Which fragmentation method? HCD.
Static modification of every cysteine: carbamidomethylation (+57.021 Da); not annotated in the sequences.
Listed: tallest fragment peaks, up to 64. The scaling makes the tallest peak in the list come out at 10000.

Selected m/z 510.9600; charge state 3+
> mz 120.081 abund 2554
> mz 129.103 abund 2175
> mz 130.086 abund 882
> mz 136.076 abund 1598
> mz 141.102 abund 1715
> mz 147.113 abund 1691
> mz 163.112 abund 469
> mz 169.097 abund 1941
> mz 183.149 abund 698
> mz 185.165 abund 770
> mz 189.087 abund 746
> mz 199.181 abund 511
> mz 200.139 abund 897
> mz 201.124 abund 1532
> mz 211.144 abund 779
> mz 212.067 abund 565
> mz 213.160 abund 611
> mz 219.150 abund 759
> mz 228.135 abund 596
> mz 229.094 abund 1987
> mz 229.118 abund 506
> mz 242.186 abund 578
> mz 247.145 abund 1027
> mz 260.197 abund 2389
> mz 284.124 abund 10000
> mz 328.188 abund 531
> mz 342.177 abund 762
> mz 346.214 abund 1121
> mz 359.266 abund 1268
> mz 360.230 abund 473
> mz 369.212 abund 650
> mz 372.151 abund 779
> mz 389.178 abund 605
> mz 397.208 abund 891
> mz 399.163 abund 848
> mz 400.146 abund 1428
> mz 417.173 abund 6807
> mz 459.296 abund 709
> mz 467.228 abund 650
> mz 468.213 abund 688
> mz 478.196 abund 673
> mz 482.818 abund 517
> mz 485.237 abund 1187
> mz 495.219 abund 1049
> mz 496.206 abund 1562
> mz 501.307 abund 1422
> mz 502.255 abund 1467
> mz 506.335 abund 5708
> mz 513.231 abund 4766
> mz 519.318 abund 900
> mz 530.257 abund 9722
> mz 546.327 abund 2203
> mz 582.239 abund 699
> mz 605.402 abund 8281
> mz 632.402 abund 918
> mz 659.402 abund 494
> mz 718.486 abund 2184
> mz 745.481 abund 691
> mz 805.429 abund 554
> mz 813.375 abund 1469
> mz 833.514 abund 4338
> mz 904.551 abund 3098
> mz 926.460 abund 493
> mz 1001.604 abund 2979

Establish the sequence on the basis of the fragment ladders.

The 3+ precursor at m/z 510.9600 corresponds to a neutral mass of 1529.858 Da.

In the y series, reading runs from the C-terminus and begins at water plus a proton (19.018):
y1 147.113: +128.095 = K
y2 260.197: +113.084 = L/I
y3 359.266: +99.069 = V
y4 506.335: +147.069 = F
y5 605.402: +99.067 = V
y6 718.486: +113.084 = L/I
y7 833.514: +115.028 = D
y8 904.551: +71.037 = A
y9 1001.604: +97.053 = P
From the last y ion to the whole peptide (MH+): 529.26 = an unassigned stretch

b series | from N-terminus | start H+ (1.007):
b2 189.087: +188.080 = tentatively G + M, or S + T, order unknown
b4 417.173: +228.086 = tentatively M + P, or N + N, order unknown
b5 530.257: +113.084 = L/I
b 813.375: +283.118 = tentatively P + W, order unknown
b 926.460: +113.085 = L/I

The steps fix [gap 188.080][gap 228.086]LPADLVFVLK, where a mass stands for residues that they leave open. Each L may be isoleucine.

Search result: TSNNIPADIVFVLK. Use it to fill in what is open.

TS weighs 188.080, for the gap of 188.080.
NN weighs 228.086, for the gap of 228.086.
Its calculated mass is 1529.845 Da, and the precursor gives 1529.858.

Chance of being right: 90%
Peak identities: 120.081 = imm(F) | 129.103 = y1-18 | 130.086 = y1-17 | 141.102 = PA-28 internal | 147.113 = y1 | 169.097 = PA internal | 183.149 = IP-28 internal | 185.165 = IV-28 internal | 189.087 = b2 | 200.139 = NI-28 internal | 201.124 = DI-28 internal | 211.144 = IP internal | 213.160 = IV internal | 219.150 = VF-28 internal | 228.135 = NI internal | 229.094 = NN internal | 229.118 = DI internal | 242.186 = y2-18 | 247.145 = VF internal | 260.197 = y2 | 284.124 = PAD internal | 328.188 = DIV internal | 342.177 = NNI internal | 346.214 = VFV internal | 359.266 = y3 | 360.230 = IVF internal | 389.178 = a4 | 397.208 = IPAD internal | 399.163 = b4-18 | 400.146 = b4-17 | 417.173 = b4 | 459.296 = IVFV internal | 501.307 = y9^2 | 506.335 = y4 | 513.231 = b5-17 | 530.257 = b5 | 605.402 = y5 | 718.486 = y6 | 813.375 = b8 | 833.514 = y7 | 904.551 = y8 | 926.460 = b9 | 1001.604 = y9